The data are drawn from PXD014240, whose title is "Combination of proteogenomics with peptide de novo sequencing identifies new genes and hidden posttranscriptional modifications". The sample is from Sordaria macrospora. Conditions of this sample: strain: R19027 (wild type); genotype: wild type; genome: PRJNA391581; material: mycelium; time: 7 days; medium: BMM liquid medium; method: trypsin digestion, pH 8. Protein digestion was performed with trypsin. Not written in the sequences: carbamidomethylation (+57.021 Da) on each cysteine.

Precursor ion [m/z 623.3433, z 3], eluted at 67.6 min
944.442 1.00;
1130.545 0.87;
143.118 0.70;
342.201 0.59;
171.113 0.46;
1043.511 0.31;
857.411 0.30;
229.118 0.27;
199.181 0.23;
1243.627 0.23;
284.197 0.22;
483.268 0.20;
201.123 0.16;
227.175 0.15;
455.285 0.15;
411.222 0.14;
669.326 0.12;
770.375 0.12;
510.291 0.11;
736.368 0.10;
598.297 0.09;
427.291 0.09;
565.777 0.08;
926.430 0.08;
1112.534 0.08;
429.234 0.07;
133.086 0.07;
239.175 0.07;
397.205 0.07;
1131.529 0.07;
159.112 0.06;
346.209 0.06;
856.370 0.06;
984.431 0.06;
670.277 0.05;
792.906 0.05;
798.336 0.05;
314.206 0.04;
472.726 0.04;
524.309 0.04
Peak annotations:
  346.21 y3
  483.27 y4
  598.30 y5
  669.33 y6
  770.38 y7
  857.41 y8
  944.44 y9
  472.73 y9(2+)
  1043.51 y10
  1130.55 y11
  565.78 y11(2+)
  1243.63 y12
  736.37 y14(2+)
  171.11 b2
  284.20 b3
  926.43 y9-H2O
  1112.53 y11-H2O
  143.12 a2
  199.18 internal IL-CO
  201.12 internal LS
  227.18 internal IL
  229.12 internal LD
  314.21 internal LLS
  342.20 internal ILD
  429.23 internal DLLS
  455.29 internal ILDL
What it could be:
1. AVILDLLSVSSTADHAQK 0.99
Modifications: none
Monoisotopic mass: 1867.0051 Da
Mass error: +1.6 ppm
Intensity explained: 87%
Bond coverage: 13 of 17
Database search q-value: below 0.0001
Protein match: Alpha/beta hydrolase fold-3 domain-containing protein (SMACR_08407, A0A8S8ZLY1)
Protein positions: 161-178
Taxon: Sordaria macrospora
Measured neutral mass: 1867.008 Da